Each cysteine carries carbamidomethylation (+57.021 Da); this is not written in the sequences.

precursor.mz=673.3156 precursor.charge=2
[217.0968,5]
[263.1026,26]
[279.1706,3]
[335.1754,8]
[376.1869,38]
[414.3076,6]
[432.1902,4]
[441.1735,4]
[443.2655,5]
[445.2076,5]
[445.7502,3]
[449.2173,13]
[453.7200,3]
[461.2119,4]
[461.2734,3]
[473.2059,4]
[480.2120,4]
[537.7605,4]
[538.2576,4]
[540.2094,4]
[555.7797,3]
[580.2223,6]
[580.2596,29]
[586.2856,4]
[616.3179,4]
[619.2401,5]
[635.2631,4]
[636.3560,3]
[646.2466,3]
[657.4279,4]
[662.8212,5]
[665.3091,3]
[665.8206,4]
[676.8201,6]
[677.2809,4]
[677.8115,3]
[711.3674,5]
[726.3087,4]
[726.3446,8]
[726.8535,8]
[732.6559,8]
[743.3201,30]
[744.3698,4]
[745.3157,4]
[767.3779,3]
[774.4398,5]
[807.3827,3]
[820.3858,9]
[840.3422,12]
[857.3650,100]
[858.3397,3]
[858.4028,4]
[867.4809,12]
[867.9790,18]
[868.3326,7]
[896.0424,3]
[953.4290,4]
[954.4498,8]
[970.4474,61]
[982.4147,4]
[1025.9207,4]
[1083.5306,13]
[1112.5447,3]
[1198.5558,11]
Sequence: FDIINYMNGMK
Confidence: almost certain
Modified residues: none | Chemical formula: C60H92N14O17S2 | Calculated mass: 1344.6206 Da | Explained intensity: 59% | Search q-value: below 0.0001 | Order taken from the database: G9-K11
Labelled peaks:
[217.0968,5] ?
[263.1026,26] b2+
[279.1706,3] ?
[335.1754,8] y3+
[376.1869,38] b3+
[414.3076,6] ?
[432.1902,4] y4-NH3+
[441.1735,4] ?
[443.2655,5] ?
[445.2076,5] ?
[445.7502,3] ?
[449.2173,13] y4+
[453.7200,3] ?
[461.2119,4] ?
[461.2734,3] ?
[473.2059,4] ?
[480.2120,4] ?
[537.7605,4] ?
[538.2576,4] ?
[540.2094,4] ?
[555.7797,3] ?
[580.2223,6] ?
[580.2596,29] y5+
[586.2856,4] b5-NH3+
[616.3179,4] ?
[619.2401,5] ?
[635.2631,4] ?
[636.3560,3] ?
[646.2466,3] ?
[657.4279,4] ?
[662.8212,5] ?
[665.3091,3] ?
[665.8206,4] ?
[676.8201,6] ?
[677.2809,4] ?
[677.8115,3] ?
[711.3674,5] ?
[726.3087,4] ?
[726.3446,8] ?
[726.8535,8] ?
[732.6559,8] ?
[743.3201,30] y6+
[744.3698,4] ?
[745.3157,4] ?
[767.3779,3] ?
[774.4398,5] ?
[807.3827,3] ?
[820.3858,9] ?
[840.3422,12] y7-NH3+
[857.3650,100] y7+
[858.3397,3] ?
[858.4028,4] ?
[867.4809,12] ?
[867.9790,18] ?
[868.3326,7] ?
[896.0424,3] ?
[953.4290,4] y8-NH3+
[954.4498,8] ?
[970.4474,61] y8+
[982.4147,4] ?
[1025.9207,4] ?
[1083.5306,13] y9+
[1112.5447,3] ?
[1198.5558,11] y10+

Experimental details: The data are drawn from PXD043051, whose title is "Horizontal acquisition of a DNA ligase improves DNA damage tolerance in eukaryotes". Source organism: Adineta vaga. Conditions of this sample: material: whole animal soluble protein extract. Enzyme used for proteolysis: trypsin. Data acquired on timsTOF Pro.